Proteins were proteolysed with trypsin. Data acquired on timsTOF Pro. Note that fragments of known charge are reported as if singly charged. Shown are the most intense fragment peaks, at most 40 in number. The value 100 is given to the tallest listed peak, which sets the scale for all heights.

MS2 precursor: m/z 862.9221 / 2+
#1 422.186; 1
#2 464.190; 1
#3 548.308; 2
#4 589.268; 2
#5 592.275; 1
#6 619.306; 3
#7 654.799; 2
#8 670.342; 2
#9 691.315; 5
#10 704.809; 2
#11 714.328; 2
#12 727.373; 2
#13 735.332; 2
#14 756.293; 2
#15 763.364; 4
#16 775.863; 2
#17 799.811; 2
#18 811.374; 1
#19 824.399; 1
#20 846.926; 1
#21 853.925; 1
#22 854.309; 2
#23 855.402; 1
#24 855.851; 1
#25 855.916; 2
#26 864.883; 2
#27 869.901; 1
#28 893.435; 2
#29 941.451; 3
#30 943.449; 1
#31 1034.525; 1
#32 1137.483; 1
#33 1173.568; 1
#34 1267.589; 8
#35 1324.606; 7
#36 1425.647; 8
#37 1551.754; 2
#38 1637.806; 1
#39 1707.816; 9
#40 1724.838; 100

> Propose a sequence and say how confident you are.
SLVTGPDNHITHYDR - high

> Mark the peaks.
mz,ion
691.32,y(5)
941.45,y(7)
1267.59,y(10)
1324.61,y(11)
1425.65,y(12)
1637.81,y(14)
670.34,b(7)
1034.53,b(10)
775.86,b(14) 2+
704.81,y(12)-NH3 2+
853.93,parent-H2O 2+
1724.84,parent
464.19,internal PDNH

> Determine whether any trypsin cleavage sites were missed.
Zero.

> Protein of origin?
Piercer of microtubule wall 1 protein (Pierce1, Q5BN45), residues 137 to 151.